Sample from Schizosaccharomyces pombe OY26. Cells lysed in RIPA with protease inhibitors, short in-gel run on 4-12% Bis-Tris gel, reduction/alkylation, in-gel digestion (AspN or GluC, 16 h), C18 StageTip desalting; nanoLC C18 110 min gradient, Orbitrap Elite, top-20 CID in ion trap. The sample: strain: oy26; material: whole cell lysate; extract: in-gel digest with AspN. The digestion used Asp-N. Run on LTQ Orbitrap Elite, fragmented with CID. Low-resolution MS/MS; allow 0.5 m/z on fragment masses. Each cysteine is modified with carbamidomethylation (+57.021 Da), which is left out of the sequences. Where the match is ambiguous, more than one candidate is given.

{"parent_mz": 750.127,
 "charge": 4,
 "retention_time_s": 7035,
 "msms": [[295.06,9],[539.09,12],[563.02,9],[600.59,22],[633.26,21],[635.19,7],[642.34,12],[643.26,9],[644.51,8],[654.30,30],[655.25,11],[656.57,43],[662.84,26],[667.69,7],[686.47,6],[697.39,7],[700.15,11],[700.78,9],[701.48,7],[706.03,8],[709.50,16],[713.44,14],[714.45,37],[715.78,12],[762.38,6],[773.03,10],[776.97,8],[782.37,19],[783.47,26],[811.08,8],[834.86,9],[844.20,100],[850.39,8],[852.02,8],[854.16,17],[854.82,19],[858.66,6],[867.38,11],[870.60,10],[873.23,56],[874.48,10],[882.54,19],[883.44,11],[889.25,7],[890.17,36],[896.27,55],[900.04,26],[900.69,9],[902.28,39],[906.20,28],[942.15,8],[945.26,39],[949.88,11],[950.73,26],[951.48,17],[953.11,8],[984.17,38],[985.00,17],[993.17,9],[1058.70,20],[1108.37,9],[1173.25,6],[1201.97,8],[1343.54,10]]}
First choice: DSTKQVRGSQDEVIAALVSMVEGKSSFE
Match confidence: fairly confident
PTMs: none
Calculated monoisotopic mass: 2996.4761 Da
Cleavages seen: 9 of 27
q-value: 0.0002
Protein: Putative glycine--tRNA ligase (grs1, Q10179)
Species: Schizosaccharomyces pombe
Measured neutral mass: 2996.479 Da
What each peak is: 295.06 is y2, 563.02 is b16^3, 600.59 is y11^2 or b17^3, 642.34 is b6-NH3, 654.30 is y6, 655.25 is y6 M+1, 782.37 is b22^3, 783.47 is y7, 873.23 is b25^3, 882.54 is y8, 883.44 is y8 M+1, 900.04 is b17^2, 902.28 is b26^3, 949.88 is b18^2, 984.17 is b19-H2O^2, 993.17 is b19^2, 1058.70 is b20^2, 1108.37 is b21^2